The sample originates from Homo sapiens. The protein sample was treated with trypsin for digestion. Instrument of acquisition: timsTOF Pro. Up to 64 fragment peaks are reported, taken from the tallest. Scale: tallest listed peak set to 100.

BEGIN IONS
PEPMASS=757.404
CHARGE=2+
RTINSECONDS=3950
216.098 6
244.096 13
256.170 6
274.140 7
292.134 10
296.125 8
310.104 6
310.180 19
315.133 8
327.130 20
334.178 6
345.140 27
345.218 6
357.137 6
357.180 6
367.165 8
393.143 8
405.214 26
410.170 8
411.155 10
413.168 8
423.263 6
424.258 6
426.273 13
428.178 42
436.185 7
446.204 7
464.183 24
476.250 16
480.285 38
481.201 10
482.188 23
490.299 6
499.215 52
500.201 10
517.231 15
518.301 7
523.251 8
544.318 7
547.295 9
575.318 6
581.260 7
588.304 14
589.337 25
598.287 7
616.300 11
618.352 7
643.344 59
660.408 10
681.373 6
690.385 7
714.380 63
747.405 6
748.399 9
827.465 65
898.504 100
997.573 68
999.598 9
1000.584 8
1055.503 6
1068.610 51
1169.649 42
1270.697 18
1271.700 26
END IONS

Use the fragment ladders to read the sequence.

The precursor m/z of 757.404 at charge 2+ translates to a neutral mass of 1512.793 Da.

y ladder, starting at 19.018 for water plus a proton, read from the C-terminus:
y2 310.180: +291.162 = a gap consistent with K + Y
y3 423.263: +113.083 = L/I
y4 480.285: +57.022 = G
y5 643.344: +163.059 = Y
y6 714.380: +71.036 = A
y7 827.465: +113.085 = L/I
y8 898.504: +71.039 = A
y9 997.573: +99.069 = V
y10 1068.610: +71.037 = A
y11 1169.649: +101.039 = T
y12 1270.697: +101.048 = T
What is left from the last y ion to MH+: 243.10 = a gap consistent with D + K, or D + Q, or E + N, or G + W

b ions: N-terminus first, starting mass one proton (1.007):
b2 244.096: +243.089 = a gap consistent with D + Q, or E + N, or G + W
b3 345.140: +101.044 = T
b5 517.231: +172.091 = a gap consistent with A + T
b6 616.300: +99.069 = V

Partial sequence: [243.089]TTAVALAYGL[291.162]. Mass does not tell L from I, so L stands for either.

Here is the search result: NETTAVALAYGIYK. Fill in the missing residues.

243.089 = NE (calculated 243.086)
291.162 = YK (calculated 291.158)
Calculated mass 1512.782 Da; observed 1512.793 Da.

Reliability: near certain, 99%
Peak labels:
216.098	a2+
244.096	b2+
274.140	internal TTA
310.180	y2+
327.130	b3-H2O+
334.178	internal YGI
345.140	b3+
405.214	internal LAYG
423.263	y3+
428.178	b4-H2O+
480.285	y4+
499.215	b5-H2O+
500.201	b5-NH3+
517.231	b5+
588.304	a6+
598.287	b6-H2O+
616.300	b6+
643.344	y5+
714.380	y6+
748.399	parent-H2O++
827.465	y7+
898.504	y8+
997.573	y9+
1068.610	y10+
1169.649	y11+
1270.697	y12+
1271.700	y12+ M+1